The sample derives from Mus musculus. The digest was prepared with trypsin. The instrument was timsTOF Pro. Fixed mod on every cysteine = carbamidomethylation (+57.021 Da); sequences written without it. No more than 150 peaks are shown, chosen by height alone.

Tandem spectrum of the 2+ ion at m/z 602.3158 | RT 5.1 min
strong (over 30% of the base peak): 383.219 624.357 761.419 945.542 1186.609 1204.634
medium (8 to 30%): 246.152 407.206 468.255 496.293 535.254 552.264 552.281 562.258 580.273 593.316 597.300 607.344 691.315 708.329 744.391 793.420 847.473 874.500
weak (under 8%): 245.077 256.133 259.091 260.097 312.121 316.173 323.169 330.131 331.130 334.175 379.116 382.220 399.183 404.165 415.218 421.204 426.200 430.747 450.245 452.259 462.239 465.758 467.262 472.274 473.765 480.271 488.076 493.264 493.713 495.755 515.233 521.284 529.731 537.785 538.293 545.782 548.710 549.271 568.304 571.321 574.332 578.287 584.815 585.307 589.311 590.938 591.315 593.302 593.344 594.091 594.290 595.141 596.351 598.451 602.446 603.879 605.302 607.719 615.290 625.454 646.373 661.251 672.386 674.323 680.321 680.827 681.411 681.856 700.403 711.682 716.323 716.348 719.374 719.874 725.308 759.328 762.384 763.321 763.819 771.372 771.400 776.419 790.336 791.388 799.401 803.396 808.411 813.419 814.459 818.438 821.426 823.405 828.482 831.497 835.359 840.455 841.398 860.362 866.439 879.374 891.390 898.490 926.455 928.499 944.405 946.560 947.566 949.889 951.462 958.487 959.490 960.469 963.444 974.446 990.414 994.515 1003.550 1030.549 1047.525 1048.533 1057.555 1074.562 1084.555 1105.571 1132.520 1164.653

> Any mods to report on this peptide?
Nope.

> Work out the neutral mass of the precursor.
1202.617 Da [(m/z − 1.00728) × 2].

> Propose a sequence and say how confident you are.
EEALHQLHAR [very strong, 99%]

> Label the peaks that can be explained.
{"246.15": "y2", "259.09": "b2", "312.12": "b3-H2O", "330.13": "b3", "383.22": "y3", "450.25": "int. ALHQ", "496.29": "y4", "537.79": "y9²⁺", "552.28": "a5", "562.26": "b5-H2O", "580.27": "b5", "593.32": "p-H2O²⁺", "624.36": "y5", "691.32": "b6-NH3", "708.33": "b6", "744.39": "y6-NH3", "761.42": "y6", "793.42": "a7", "803.40": "b7-H2O", "821.43": "b7", "874.50": "y7", "928.50": "y8-NH3", "945.54": "y8", "958.49": "b8", "959.49": "b8 iso1", "1057.56": "y9-NH3", "1074.56": "y9"}